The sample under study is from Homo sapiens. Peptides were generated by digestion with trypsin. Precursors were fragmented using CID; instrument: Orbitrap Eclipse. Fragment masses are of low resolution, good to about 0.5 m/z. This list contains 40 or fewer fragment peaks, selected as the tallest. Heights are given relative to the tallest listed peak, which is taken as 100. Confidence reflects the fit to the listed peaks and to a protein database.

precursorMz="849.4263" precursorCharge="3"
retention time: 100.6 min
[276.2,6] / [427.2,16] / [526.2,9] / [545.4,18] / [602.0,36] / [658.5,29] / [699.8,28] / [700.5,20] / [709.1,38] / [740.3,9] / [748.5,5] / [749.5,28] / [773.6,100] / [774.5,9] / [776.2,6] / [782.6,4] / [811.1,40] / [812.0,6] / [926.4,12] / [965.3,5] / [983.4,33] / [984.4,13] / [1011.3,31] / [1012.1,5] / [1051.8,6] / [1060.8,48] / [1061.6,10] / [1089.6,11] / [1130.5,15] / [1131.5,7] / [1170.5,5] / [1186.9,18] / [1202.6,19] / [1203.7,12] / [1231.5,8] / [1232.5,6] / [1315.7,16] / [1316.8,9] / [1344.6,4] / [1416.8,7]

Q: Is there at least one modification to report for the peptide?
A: Yes. On the peptide: a TMTpro tag on the N-terminus and trioxidation on C18.

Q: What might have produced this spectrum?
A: {"[TMTpro]-ELANDELILTFGADDVVC[Trioxidation]TR": "90%"}

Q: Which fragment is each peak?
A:
b11-H2O++ 773.6
b17++ 1060.8
b12++ 811.1
b10++ 709.1
b8++ 602.0
y9 983.4
b16++ 1011.3
b9++ 658.5
b10-H2O++ 699.8
b8 1202.6
b7++ 545.4
b19++ 1186.9
y3 427.2
b9 1315.7
y10 1130.5
y9 M+1 984.4
y8 926.4
b8 M+1 1203.7
b7 1089.6
y6 740.3
b9 M+1 1316.8
y4 526.2
y11 1231.5
b10 1416.8
y10 M+1 1131.5
y2 276.2
b17-H2O++ 1051.8
y11 M+1 1232.5
y9-H2O 965.3
b11++ 782.6
y12 1344.6

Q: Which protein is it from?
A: Cellular retinoic acid-binding protein 1 (CRABP1, P29762), residues 113 to 132.